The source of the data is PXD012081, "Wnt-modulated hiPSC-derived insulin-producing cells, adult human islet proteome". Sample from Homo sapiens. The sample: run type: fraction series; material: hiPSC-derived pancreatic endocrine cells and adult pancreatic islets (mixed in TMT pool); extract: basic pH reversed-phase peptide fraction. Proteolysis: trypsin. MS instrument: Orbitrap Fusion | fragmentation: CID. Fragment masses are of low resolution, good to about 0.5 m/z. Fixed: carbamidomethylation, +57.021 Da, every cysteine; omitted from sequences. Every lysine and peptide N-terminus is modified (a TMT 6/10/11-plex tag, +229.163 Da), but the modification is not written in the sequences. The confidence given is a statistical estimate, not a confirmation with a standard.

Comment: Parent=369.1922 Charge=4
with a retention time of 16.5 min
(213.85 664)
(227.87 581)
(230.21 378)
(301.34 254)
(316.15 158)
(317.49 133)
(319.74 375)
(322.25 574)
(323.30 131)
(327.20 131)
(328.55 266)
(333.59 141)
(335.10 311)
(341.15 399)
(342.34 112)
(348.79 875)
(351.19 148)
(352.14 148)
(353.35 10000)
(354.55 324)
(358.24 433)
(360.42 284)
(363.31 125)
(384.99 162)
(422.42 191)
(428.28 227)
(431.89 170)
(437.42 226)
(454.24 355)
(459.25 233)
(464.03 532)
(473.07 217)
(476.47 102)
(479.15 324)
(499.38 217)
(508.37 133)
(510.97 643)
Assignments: y2 +FR (322.25), y3 +H (459.25), b2 +SH (454.24)
Proposed peptide: SHM[Oxidation]ELTAHFR
P(correct): 0.99
Also possible: none
PTMs: oxidation on M3
Molecular formula: C61[13C]4H101N18[15N]O18S
Calculated monoisotopic mass: 1472.7397 Da
Mass error: -0.0 ppm
Intensity explained: 6%
Bonds covered: 3 of 9
Source protein: E3 SUMO-protein ligase ZNF451 (ZNF451, Q9Y4E5)
Protein positions: 326-335
Neutral mass: 1472.740 Da
Stretches of unproven order: S1-H2, M3-A7, F9-R10